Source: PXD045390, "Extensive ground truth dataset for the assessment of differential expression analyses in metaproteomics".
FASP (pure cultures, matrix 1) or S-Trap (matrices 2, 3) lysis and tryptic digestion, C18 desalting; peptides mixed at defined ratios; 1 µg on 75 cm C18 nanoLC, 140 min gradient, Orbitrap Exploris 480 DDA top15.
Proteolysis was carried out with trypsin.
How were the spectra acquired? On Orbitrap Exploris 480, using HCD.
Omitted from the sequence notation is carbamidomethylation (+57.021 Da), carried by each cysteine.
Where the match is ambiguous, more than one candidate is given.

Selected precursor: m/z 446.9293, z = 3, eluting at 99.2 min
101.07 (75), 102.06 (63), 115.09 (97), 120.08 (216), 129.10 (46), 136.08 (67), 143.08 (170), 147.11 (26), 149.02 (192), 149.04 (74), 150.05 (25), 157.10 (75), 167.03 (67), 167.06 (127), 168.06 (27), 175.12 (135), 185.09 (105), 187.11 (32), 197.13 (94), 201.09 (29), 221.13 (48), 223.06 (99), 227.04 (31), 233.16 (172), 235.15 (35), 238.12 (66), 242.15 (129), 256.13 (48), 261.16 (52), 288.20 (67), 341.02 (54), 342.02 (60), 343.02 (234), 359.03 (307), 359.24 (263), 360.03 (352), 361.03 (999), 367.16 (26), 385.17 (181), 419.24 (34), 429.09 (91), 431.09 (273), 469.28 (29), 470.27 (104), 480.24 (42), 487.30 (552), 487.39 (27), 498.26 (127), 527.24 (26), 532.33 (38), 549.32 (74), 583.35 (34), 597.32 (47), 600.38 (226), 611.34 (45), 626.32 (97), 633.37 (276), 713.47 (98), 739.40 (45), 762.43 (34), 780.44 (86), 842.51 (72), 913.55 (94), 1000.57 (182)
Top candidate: AAVPSAELLQAIR
Chance of being right: 99%
Modifications: none; Formula: C59H103N17O18; Backbone bonds with an ion: 11 of 12; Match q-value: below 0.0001; Observed mass: 1337.766 Da; Order taken from the database: none
Peak assignments:
mz,ion
101.07,Q immonium
102.06,E immonium
115.09,a2+
143.08,b2+
175.12,y1+
238.12,PSA-H2O internal
242.15,b3+
256.13,PSA internal
288.20,y2+
359.24,y3+
385.17,PSAE internal
469.28,y4-H2O+
470.27,y4-NH3+
487.30,y4+
498.26,PSAEL internal
549.32,y10++
583.35,y5-NH3+
600.38,y5+
611.34,PSAELL internal
626.32,b7+
713.47,y6+
739.40,b8+
842.51,y7+
913.55,y8+
1000.57,y9+
Probable co-eluting peptide: IFTLFPR (2+), giving b2+ 261.16, y3+ 419.24, y4+ 532.33, y5+ 633.37, y6+ 780.44